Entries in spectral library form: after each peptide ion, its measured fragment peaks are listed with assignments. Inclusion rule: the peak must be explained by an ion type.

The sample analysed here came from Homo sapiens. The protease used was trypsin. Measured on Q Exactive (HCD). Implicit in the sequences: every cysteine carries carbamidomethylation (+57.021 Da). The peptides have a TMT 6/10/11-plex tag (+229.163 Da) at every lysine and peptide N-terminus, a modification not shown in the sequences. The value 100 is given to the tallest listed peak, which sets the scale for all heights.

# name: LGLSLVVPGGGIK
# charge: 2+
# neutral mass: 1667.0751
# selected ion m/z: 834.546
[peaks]
230.170; 47 whole tag | 315.260; 10 a1
343.255; 16 b1 | 376.276; 34 y1
400.276; 19 b2 | 485.365; 11 a3
489.359; 3 y2 | 513.360; 20 b3
546.382; 4 y3 | 572.395; 4 a4
582.383; 5 b4-H2O | 600.393; 34 b4
603.403; 6 y4 | 660.426; 9 y5
685.482; 13 a5 | 695.466; 9 b5-H2O
713.477; 48 b5 | 757.478; 100 y6
784.550; 9 a6 | 812.545; 53 b6
856.546; 20 y7 | 883.620; 4 a7
911.614; 34 b7 | 955.616; 7 y8
1068.695; 5 y9 | 1155.728; 6 y10
$$$$
Assignment confidence: firm

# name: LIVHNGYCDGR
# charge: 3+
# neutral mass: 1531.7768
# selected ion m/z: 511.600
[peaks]
133.044; 6 imm C(cam) | 136.077; 11 imm Y
158.092; 10 y1-NH3 | 175.119; 15 y1
215.114; 5 y2-NH3 | 230.170; 49 whole tag
232.140; 59 y2 | 252.109; 5 int(HN)
276.065; 5 int(CD) | 315.259; 13 a1
343.254; 58 b1 | 346.736; 12 b4++
347.167; 6 y3 | 403.758; 8 b5++
428.344; 13 a2 | 432.269; 9 b6++
456.338; 100 b2 | 490.171; 5 y4-NH3
507.198; 14 y4 | 527.411; 12 a3
555.407; 84 b3 | 670.262; 6 y5
692.466; 5 b4 | 727.283; 25 y6
824.300; 15 y7-NH3 | 841.326; 26 y7
$$$$
Assignment confidence: firm